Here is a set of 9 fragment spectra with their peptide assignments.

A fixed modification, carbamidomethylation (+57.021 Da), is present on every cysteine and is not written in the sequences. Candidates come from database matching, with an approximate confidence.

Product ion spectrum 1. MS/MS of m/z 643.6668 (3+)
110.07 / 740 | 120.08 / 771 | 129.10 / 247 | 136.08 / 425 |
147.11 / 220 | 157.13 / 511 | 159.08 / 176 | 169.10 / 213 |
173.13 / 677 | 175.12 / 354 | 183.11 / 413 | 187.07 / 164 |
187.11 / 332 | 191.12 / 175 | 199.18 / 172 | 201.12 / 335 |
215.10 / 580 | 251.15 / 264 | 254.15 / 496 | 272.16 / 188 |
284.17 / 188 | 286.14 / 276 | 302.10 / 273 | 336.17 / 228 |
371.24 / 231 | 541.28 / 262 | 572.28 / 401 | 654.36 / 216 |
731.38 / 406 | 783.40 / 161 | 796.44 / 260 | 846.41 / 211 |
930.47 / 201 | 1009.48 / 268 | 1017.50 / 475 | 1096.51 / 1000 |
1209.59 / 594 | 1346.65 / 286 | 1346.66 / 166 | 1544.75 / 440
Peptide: ISALPTHLSYDAAW(diox)PVR (confidence 0.90)
Molecular formula: C88H133N23O26
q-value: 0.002
Measured neutral mass: 1927.979 Da
Order taken from the database: I1-S2, P5-T6, A12-W14, P15-V16
Peak annotations: 110.07 is immonium H; 136.08 is immonium Y; 159.08 is int SA; 173.13 is a2; 175.12 is y1; 183.11 is b2-H2O; 187.07 is int DA; 201.12 is b2; 251.15 is int HL; 254.15 is b3-H2O; 272.16 is b3; 336.17 is int PTH; 371.24 is y3; 572.28 is y4-NH3; 731.38 is y6; 846.41 is y7; 1009.48 is y8; 1096.51 is y9; 1209.59 is y10; 1346.65 is y11; 1544.75 is y13

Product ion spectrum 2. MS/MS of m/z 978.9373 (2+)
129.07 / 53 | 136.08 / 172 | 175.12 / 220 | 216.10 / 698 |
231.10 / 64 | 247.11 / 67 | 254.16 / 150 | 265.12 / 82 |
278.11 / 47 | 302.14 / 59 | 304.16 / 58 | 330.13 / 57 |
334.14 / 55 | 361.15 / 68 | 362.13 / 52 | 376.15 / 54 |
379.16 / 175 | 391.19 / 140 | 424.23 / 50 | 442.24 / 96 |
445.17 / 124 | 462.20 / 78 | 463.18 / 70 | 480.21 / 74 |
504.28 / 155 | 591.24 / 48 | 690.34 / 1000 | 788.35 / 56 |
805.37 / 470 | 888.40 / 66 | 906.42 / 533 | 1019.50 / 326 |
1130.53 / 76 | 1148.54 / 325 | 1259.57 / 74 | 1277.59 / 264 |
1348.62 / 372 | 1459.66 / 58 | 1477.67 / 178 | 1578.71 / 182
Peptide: TNYTEAEELTN(deam)GELSER (confidence 0.99)
Molecular formula: C80H125N21O36
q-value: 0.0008
Measured neutral mass: 1955.860 Da
Order taken from the database: T1-N2, G12-E13
Peak annotations: 136.08 is immonium Y; 175.12 is y1; 216.10 is b2; 231.10 is int TE; 247.11 is int YT-H2O; 265.12 is int YT; 278.11 is int NY; 302.14 is int TEA; 304.16 is y2; 330.13 is int EAE; 361.15 is b3-H2O; 362.13 is b3-NH3; 379.16 is b3; 391.19 is y3; 462.20 is b4-H2O; 463.18 is b4-NH3; 480.21 is b4; 504.28 is y4; 591.24 is b5-H2O; 690.34 is y6; 788.35 is y7-NH3; 805.37 is y7; 888.40 is y8-H2O; 906.42 is y8; 1019.50 is y9; 1130.53 is y10-H2O; 1148.54 is y10; 1259.57 is y11-H2O; 1277.59 is y11; 1348.62 is y12; 1459.66 is y13-H2O; 1477.67 is y13; 1578.71 is y14

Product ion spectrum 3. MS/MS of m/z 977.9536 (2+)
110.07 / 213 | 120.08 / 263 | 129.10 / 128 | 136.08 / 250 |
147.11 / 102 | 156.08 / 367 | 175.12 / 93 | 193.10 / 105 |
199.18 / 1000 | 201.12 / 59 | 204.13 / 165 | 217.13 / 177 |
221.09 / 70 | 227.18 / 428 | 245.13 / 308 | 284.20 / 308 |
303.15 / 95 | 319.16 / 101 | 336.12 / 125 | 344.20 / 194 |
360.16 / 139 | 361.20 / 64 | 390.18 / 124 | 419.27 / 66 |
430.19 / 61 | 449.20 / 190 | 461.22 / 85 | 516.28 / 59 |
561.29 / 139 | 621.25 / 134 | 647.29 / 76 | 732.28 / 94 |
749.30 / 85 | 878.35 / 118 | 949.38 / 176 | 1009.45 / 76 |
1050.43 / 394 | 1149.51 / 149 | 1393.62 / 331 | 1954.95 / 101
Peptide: IIGYDPFVTAEQCASFH (confidence 0.99)
Molecular formula: C89H127N21O27S
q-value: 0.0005
Measured neutral mass: 1953.893 Da
Order taken from the database: Y4-D5, P6-F7
Peak annotations: 110.07 is immonium H; 120.08 is immonium F; 136.08 is immonium Y; 156.08 is y1; 193.10 is int GY-CO; 199.18 is a2; 201.12 is int VT; 217.13 is int PF-CO; 221.09 is int GY; 227.18 is b2; 245.13 is int PF; 284.20 is b3; 303.15 is y2; 336.12 is int GYD; 344.20 is int PFV; 360.16 is int DPF; 390.18 is y3; 430.19 is int TAEQ; 449.20 is int IGYD; 461.22 is y4; 516.28 is int PFVTA; 621.25 is y5; 732.28 is y6-NH3; 749.30 is y6; 878.35 is y7; 949.38 is y8; 1050.43 is y9; 1149.51 is y10; 1393.62 is y12

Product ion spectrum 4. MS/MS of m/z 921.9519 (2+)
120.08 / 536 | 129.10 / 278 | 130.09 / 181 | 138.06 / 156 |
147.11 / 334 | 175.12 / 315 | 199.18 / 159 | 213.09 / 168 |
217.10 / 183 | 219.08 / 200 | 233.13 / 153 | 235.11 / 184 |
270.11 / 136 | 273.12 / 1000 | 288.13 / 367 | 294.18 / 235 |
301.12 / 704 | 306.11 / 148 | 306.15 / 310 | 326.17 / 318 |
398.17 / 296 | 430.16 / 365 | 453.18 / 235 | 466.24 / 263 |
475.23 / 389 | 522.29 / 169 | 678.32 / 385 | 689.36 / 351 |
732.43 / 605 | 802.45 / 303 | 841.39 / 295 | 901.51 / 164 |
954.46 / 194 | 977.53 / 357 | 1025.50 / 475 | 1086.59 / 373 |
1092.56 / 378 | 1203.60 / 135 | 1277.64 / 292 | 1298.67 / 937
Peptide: FSAM(ox)LGQN(deam)GSTPLDLFK (confidence 0.99)
Molecular formula: C82H127N19O27S
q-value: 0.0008
Measured neutral mass: 1841.889 Da
Order taken from the database: F1-S2, G6-Q7, G9-T11, P12-L13, D14-L15
Peak annotations: 120.08 is immonium F; 129.10 is y1-H2O; 130.09 is y1-NH3; 147.11 is y1; 217.10 is b2-H2O; 235.11 is b2; 288.13 is b3-H2O; 294.18 is y2; 306.11 is int SAM(ox); 306.15 is b3; 326.17 is int PLD; 453.18 is b4; 522.29 is y4; 732.43 is y6; 977.53 is y9; 1092.56 is y10; 1203.60 is y11-NH3; 1277.64 is y12

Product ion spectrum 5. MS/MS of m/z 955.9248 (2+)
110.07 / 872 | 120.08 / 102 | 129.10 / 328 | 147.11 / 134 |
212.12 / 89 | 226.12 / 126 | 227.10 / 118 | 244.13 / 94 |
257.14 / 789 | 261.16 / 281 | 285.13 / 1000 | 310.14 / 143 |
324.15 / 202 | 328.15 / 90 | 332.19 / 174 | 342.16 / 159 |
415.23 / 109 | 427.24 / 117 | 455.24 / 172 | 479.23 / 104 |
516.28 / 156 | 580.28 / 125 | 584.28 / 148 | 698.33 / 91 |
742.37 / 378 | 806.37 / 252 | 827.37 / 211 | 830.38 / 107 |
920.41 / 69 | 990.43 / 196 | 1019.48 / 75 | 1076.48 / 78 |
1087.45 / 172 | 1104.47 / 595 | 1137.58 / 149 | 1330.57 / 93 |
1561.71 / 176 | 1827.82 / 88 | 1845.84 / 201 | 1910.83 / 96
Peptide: HFGLENEYNPETM(ox)ANK selected as M+1 (confidence 0.99)
Molecular formula: C82H120N22O29S
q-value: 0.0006
Measured neutral mass: 1909.835 Da (M+1 peak)
Order taken from the database: H1-F2, P10-E11
Peak annotations: 110.07 is immonium H; 120.08 is immonium F; 129.10 is y1-H2O; 147.11 is y1; 227.10 is int PE; 244.13 is y2-NH3; 257.14 is a2; 261.16 is y2; 285.13 is b2; 310.14 is int PET-H2O; 324.15 is b3-H2O; 328.15 is int PET; 332.19 is y3; 342.16 is b3; 415.23 is y4-CH4SO; 427.24 is a4; 455.24 is b4; 479.23 is y4; 516.28 is y5-CH4SO; 580.28 is y5; 584.28 is b5; 698.33 is b6; 742.37 is y7-CH4SO; 806.37 is y7; 827.37 is b7; 920.41 is y8; 990.43 is b8; 1019.48 is y9-CH4SO; 1076.48 is a9; 1087.45 is b9-NH3; 1104.47 is b9; 1330.57 is b11; 1561.71 is y14-CH4SO

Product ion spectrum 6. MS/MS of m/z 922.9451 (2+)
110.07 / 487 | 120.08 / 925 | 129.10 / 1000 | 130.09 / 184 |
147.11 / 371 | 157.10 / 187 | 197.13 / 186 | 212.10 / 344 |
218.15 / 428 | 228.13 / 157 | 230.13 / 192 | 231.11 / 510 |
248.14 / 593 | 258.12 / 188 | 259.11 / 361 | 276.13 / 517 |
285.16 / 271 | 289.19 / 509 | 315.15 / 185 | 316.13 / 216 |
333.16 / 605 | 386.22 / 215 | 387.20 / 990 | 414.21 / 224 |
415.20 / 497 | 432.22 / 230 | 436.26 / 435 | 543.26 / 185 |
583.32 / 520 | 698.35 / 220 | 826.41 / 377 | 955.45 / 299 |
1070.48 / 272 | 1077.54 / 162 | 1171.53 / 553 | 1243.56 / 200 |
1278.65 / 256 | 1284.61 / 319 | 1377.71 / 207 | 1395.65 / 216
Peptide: QFGVQLTDEGADFFAAK selected as M+1 (confidence 0.99)
Molecular formula: C84H122N20O27
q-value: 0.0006
Organism: Spodoptera frugiperda
Measured neutral mass: 1843.876 Da (M+1 peak)
Order taken from the database: Q1-F2, G10-A11
Peak annotations: 120.08 is immonium F; 129.10 is y1-H2O; 130.09 is y1-NH3; 147.11 is y1; 157.10 is int GV; 218.15 is y2; 228.13 is int VQ; 248.14 is a2; 258.12 is b2-H2O; 259.11 is b2-NH3; 276.13 is b2; 285.16 is int GVQ; 289.19 is y3; 315.15 is b3-H2O; 316.13 is b3-NH3; 333.16 is b3; 414.21 is b4-H2O; 415.20 is b4-NH3; 432.22 is b4; 436.26 is y4; 543.26 is b5-NH3; 583.32 is y5; 698.35 is y6; 826.41 is y8; 955.45 is y9; 1070.48 is y10; 1171.53 is y11; 1243.56 is b12-H2O; 1284.61 is y12; 1395.65 is y13-NH3

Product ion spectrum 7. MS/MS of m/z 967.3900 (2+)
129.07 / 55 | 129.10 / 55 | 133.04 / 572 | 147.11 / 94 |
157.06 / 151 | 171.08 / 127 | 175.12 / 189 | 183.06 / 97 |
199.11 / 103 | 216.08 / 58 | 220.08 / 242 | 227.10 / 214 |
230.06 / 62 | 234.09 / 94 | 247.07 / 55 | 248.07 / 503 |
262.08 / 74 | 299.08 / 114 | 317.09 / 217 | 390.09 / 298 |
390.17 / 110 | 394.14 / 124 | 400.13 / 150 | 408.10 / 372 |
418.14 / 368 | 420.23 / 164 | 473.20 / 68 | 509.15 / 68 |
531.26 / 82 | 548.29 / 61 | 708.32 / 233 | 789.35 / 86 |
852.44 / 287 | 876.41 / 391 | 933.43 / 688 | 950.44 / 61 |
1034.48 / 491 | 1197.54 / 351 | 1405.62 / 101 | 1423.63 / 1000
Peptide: CSCTPEYTGPACQCLK selected as M+2 (confidence 0.99)
Molecular formula: C77H122N22O28S4
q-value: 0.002
Measured neutral mass: 1932.765 Da (M+2 peak)
Order taken from the database: C1-S2, P5-E6, P10-A11, C12-Q13, C14-L15
Peak annotations: 129.10 is y1-H2O; 133.04 is a1; 147.11 is y1; 199.11 is int TP; 220.08 is a2; 227.10 is int PE; 230.06 is b2-H2O; 234.09 is int CT-CO; 248.07 is b2; 262.08 is int CT; 390.09 is b3-H2O; 390.17 is int PEY; 408.10 is b3; 420.23 is y3; 509.15 is b4; 531.26 is y4-NH3; 708.32 is y5; 876.41 is y7; 933.43 is y8; 1034.48 is y9; 1197.54 is y10; 1405.62 is y12-H2O; 1423.63 is y12

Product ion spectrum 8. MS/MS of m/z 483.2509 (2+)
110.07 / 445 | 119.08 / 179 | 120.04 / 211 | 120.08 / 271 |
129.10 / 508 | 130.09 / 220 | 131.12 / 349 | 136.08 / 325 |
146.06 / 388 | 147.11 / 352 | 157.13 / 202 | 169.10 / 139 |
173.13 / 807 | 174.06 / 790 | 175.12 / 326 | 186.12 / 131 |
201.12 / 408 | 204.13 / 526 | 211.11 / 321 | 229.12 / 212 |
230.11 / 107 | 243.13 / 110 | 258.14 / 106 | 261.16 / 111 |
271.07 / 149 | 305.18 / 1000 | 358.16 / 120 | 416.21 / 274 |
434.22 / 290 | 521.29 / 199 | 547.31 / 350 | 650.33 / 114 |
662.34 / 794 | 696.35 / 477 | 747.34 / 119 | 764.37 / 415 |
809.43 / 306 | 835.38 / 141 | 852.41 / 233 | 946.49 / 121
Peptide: LW(kyn)DLETGK (confidence 0.90)
Molecular formula: C43H68N10O15
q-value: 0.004
Measured neutral mass: 964.487 Da
Order taken from the database: none
Peak annotations: 129.10 is y1-H2O; 130.09 is y1-NH3; 147.11 is y1; 186.12 is y2-H2O; 204.13 is y2; 305.18 is y3; 358.16 is int DLE; 416.21 is y4-H2O; 434.22 is y4; 547.31 is y5; 662.34 is y6; 835.38 is y7-NH3; 852.41 is y7

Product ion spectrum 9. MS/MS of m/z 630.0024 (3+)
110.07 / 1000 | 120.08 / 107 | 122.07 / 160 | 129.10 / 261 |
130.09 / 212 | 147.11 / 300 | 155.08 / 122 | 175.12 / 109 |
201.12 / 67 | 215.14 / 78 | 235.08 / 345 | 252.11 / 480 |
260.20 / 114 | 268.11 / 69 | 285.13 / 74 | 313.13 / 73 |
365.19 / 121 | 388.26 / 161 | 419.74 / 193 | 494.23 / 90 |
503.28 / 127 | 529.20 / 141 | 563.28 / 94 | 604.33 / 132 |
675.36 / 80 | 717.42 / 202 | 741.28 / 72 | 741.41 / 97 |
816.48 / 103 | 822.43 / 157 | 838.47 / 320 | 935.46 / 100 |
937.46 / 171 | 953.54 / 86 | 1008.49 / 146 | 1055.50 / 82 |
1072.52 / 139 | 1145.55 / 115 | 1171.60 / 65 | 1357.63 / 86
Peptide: NHLELNVDHVITN(deam)GALK (confidence 0.99)
Molecular formula: C82H134N24O27
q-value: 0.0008
Organism: Spodoptera frugiperda
Measured neutral mass: 1886.985 Da
Order taken from the database: N1-H2, L5-D8, G14-A15
Peak annotations: 110.07 is immonium H; 129.10 is y1-H2O; 130.09 is y1-NH3; 147.11 is y1; 215.14 is int IT; 235.08 is b2-NH3; 252.11 is b2; 260.20 is y2; 365.19 is b3; 388.26 is y4; 494.23 is b4; 503.28 is y5; 604.33 is y6; 717.42 is y7; 816.48 is y8; 935.46 is b8; 953.54 is y9; 1055.50 is b9-NH3; 1072.52 is b9; 1171.60 is b10

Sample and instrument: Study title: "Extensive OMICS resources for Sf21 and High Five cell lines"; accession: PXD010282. Species listed for the study: Spodoptera frugiperda and Trichoplusia ni. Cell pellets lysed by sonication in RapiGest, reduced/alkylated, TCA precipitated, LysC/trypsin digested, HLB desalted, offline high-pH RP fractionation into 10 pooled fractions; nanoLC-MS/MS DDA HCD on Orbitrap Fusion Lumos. Protease used: trypsin. The peak lists were processed by MaxQuant, which moves fragments of known charge to their 1+ m/z.